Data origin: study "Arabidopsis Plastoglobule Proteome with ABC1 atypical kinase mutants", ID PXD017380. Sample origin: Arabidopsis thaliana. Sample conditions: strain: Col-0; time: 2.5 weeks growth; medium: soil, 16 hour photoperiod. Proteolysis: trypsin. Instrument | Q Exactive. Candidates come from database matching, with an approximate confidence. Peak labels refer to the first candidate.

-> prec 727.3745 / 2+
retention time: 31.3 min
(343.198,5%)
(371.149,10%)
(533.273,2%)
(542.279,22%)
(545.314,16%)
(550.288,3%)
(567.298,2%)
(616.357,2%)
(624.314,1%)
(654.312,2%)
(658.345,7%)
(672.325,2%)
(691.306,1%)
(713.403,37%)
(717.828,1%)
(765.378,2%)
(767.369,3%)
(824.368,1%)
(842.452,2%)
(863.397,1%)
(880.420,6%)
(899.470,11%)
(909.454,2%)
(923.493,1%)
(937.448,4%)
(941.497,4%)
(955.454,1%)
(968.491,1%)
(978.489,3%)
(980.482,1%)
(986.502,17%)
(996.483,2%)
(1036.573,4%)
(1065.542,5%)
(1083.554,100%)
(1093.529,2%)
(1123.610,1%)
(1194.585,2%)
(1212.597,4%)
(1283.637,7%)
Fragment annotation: 545.314 = y5+; 616.357 = y6+; 713.403 = y7+; 842.452 = y8+; 899.470 = y9+; 986.502 = y10+; 1083.554 = y11+; 542.279 = y11++; 1212.597 = y12+; 1283.637 = y13+; 968.491 = y10-H2O+; 1065.542 = y11-H2O+; 533.273 = y11-H2O++; 1194.585 = y12-H2O+; 567.298 = PAPMGL internal
Leading candidate: GIAEPSGEPAPMGLK
Estimated probability: 0.99
Modified residues: none | Mass error: +4.2 ppm | Intensity explained: 76% | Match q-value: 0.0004 | Termini: one end was not made by the enzyme | Residues the ladder does not order: G1-I2, P11-K15